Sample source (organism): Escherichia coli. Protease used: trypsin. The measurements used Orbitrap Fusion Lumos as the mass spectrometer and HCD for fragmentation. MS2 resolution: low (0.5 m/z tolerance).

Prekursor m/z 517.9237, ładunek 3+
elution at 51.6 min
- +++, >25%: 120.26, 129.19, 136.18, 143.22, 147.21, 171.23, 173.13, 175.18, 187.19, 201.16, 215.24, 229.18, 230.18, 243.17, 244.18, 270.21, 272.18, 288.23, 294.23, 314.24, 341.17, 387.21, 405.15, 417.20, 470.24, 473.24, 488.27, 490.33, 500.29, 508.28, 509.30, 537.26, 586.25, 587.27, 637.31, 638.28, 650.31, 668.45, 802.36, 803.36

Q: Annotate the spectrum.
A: [(129.19, "y1-H2O"), (147.21, "y1"), (175.18, "b2"), (288.23, "b3"), (294.23, "y2"), (417.20, "b4"), (488.27, "b5"), (508.28, "b10 2+"), (537.26, "y4"), (650.31, "y5")]

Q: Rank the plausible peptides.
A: SSLEAVVDTLDQM[Oxidation]K, 0.99

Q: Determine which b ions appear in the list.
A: b2, b3, b4, b5 and b10.